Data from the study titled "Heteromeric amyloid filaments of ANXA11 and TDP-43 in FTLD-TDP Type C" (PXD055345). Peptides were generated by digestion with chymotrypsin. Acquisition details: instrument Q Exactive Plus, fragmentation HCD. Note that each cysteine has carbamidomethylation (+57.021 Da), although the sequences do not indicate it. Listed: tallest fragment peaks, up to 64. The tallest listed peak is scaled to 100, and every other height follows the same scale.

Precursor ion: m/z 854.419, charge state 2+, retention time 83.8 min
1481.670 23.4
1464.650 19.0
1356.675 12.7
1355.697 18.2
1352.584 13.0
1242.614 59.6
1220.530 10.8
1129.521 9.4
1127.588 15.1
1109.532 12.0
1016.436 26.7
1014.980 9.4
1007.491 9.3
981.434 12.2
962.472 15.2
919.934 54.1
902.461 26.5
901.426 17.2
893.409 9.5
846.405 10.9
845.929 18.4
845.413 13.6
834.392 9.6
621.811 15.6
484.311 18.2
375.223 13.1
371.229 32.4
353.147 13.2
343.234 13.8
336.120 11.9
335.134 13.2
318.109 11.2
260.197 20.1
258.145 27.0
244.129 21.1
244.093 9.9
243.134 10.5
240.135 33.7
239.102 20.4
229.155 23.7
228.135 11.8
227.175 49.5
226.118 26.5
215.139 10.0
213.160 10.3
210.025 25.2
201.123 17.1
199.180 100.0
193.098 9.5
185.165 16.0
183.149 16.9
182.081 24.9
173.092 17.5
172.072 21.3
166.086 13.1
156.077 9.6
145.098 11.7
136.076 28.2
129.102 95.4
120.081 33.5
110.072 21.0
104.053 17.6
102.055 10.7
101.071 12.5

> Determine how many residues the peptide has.
Length: 15 residues.

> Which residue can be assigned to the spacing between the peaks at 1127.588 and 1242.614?
The gap amounts to 115.026; the matching residue is aspartate (D) at residue mass 115.027.

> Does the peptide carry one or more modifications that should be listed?
Nope.

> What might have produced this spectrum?
- LIEDQFRGPADINGY, very strong, 99%

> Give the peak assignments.
imm Q (101.071) | imm E (102.055) | imm F (120.081) | imm Y (136.076) | y_1 (182.081) | a_2 (199.180) | internal-GPA (226.118) | b_2 (227.175) | y_2 (239.102) | y_3-H2O (335.134) | y_3-NH3 (336.120) | y_3 (353.147) | b_11++ (621.811) | parent-H2O++ (845.413) | y_9 (962.472) | y_10 (1109.532) | b_10 (1127.588) | b_11 (1242.614) | b_12 (1355.697) | y_13-NH3 (1464.650) | y_13 (1481.670)

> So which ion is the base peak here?
m/z: 199.180 | Ion: a_2 | Description: the first 2 residues (LI), charge 1+, minus CO

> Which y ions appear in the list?
y1, y2, y3, y9, y10 and y13.

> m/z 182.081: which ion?
The signal at m/z 182.081 is annotated y_1: the last residue (Y), charge 1+.